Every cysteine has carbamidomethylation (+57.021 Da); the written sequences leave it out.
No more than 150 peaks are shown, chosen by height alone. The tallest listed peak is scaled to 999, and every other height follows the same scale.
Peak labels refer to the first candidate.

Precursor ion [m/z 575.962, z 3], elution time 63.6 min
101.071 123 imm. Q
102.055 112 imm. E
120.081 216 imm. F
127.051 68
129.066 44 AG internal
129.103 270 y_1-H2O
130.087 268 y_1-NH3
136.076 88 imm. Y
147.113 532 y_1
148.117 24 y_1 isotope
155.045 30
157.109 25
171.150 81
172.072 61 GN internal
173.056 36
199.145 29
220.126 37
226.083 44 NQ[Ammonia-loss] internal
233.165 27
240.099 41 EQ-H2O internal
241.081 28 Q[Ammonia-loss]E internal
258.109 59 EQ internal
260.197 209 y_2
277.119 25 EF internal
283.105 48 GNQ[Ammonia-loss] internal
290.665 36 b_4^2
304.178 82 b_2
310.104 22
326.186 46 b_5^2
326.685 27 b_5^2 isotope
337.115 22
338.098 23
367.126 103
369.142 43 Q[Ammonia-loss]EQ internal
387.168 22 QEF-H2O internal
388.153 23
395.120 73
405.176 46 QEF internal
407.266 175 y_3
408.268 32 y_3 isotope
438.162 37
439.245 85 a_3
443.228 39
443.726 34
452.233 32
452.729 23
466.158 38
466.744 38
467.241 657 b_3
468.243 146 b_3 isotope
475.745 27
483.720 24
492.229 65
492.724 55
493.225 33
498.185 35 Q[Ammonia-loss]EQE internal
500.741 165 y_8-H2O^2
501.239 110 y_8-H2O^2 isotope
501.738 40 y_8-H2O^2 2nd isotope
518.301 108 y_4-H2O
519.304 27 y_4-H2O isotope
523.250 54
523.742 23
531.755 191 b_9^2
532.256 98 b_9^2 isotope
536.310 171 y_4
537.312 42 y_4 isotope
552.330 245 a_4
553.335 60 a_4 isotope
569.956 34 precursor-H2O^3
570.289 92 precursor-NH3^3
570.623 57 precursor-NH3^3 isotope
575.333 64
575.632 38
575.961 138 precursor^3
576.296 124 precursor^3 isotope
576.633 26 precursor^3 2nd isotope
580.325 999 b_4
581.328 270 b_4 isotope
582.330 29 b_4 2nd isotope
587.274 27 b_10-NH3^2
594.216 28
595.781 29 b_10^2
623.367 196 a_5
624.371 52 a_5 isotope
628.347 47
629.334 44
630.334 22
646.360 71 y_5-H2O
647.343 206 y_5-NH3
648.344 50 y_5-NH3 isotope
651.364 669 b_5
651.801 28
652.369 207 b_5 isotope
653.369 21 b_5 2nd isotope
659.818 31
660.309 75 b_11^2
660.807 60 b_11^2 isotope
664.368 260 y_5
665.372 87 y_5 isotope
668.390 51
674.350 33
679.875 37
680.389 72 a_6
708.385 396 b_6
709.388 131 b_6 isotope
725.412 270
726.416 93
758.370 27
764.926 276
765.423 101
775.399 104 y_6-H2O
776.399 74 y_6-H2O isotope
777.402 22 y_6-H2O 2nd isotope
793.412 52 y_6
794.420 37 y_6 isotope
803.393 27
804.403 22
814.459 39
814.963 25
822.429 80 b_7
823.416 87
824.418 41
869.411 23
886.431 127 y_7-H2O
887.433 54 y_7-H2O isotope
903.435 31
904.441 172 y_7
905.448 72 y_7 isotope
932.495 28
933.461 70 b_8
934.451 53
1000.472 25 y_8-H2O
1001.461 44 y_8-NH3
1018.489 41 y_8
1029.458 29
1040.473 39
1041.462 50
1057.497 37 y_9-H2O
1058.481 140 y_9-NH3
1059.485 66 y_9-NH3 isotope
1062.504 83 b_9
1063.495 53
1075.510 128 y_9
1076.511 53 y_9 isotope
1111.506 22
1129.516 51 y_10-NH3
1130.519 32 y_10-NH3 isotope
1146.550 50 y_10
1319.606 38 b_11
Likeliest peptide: RFYLAGNQ[Ammonia-loss]EQEFLK
How sure: 75%
Precursor neutral mass: 1724.864 Da

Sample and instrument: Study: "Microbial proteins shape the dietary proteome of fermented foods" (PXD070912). Conditions of this sample: material: tempeh; extract: SDS lysate, S-Trap tryptic peptides. The protease used was trypsin. The instrument in this experiment was Orbitrap Exploris 480; ions were fragmented by HCD.